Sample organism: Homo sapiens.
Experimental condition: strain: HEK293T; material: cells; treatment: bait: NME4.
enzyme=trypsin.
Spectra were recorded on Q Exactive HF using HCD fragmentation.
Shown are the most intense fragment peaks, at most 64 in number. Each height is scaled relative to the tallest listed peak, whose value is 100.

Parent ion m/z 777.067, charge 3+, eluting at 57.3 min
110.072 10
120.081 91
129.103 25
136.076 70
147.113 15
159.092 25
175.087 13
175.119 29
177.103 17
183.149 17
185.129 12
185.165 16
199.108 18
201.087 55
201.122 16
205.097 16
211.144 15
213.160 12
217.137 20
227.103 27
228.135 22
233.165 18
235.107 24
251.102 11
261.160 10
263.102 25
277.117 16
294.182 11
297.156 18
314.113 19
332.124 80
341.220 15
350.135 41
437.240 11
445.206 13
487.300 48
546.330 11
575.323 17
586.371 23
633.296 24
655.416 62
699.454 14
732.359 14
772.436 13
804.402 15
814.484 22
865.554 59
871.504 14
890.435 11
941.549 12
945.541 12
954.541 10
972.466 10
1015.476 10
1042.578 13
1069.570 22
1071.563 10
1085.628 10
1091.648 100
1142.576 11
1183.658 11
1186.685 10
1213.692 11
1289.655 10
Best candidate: MLPTIIADNAGYDS(-h2o)ADLVAQLR, probability 0.30; else MLPTIIADNAGYD(-h2o)SADLVAQLR, probability 0.05
Localization is not certain.
Peaks accounted for under the best match: 136.076 = immonium Y, 175.119 = y1, 217.137 = a2, 487.300 = y4, 586.371 = y5, 699.454 = y6, 814.484 = y7, 954.541 = y9, 1069.570 = y10, 1289.655 = y12